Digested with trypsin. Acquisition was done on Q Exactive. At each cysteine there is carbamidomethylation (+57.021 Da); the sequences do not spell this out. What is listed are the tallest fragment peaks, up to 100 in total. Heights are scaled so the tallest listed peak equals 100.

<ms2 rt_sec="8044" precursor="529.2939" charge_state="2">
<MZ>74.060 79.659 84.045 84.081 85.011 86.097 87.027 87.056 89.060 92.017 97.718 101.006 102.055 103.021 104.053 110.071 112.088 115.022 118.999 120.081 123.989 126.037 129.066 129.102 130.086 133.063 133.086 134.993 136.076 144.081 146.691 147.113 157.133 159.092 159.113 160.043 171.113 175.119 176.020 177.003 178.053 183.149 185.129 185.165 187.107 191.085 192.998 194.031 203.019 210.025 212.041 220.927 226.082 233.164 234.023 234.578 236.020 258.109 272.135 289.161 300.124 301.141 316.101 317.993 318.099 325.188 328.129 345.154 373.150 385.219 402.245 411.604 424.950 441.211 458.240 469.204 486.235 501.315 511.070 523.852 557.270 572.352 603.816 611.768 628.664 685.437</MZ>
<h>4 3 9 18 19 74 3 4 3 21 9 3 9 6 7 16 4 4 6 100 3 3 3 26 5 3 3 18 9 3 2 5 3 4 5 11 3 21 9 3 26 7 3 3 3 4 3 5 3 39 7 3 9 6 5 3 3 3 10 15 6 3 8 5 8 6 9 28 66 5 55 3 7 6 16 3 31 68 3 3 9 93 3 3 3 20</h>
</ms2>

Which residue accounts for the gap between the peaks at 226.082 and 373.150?
The observed gap, 147.068, agrees with the residue mass of phenylalanine (F), 147.068.

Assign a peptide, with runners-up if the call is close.
[Gln->pyro-Glu]-QNFLAVLNR (confidence 99%)

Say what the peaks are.
175.119 = y1 +R, 289.161 = y2 +N, 402.245 = y3 +L, 501.315 = y4 +V, 572.352 = y5 +A, 685.437 = y6 +L, 226.082 = b2 +[Gln->pyro-Glu]-QN, 373.150 = b3 +F, 486.235 = b4 +L, 557.270 = b5 +A, 272.135 = y2-17, 385.219 = y3-17, 469.204 = b4-17, 84.045 = a1, 345.154 = a3, 458.240 = a4, 157.133 = int LA-28, 171.113 = int AV, 185.129 = int LA, 86.097 = imm. L/I, 87.056 = imm. N, 112.088 = imm. R-17, 120.081 = imm. F

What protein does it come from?
Exocyst complex component 1 (Sec3, Q9VVG4), residues 115 to 123.